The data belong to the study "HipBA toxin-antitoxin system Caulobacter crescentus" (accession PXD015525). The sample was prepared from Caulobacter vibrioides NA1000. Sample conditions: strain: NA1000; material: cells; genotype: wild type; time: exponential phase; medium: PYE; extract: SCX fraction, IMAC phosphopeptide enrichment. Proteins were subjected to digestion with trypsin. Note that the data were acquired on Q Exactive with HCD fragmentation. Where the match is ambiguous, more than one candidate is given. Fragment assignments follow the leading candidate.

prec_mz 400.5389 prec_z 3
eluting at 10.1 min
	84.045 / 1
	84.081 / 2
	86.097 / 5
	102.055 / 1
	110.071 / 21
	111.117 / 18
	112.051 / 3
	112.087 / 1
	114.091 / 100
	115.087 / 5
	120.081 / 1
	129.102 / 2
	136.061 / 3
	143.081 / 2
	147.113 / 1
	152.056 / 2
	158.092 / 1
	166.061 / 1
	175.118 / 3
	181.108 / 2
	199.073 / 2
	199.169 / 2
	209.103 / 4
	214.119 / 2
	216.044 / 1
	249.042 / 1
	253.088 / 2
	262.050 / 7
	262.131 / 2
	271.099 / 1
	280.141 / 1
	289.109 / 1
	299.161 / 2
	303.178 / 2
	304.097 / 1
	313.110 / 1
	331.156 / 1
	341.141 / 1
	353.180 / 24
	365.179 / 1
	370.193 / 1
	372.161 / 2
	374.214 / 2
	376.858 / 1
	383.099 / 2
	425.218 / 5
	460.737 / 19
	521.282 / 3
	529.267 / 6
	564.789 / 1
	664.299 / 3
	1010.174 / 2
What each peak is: y(1) (175.118), y(3) (303.178), y(4) (374.214), y(5) (521.282), y(8)++ (425.218), y(9)++ (460.737), y(10)++ (529.267), y(10)+++ (353.180), y(11)++ (564.789), y(11)+++ (376.858), b(2) (143.081), b(3) (280.141), y(1)-NH3 (158.092), b(3)-H2O (262.131), a(2) (115.087), Imm-H (110.071), Imm-R-NH3 (112.087), Imm-F (120.081)
Interpretation: AAHAGRDFAAGR (confident, 99%)
Mods: none
Calculated mass: 1198.5956 Da
Precursor error: -0.6 ppm
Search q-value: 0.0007
Species: Caulobacter vibrioides
Neutral mass: 1198.595 Da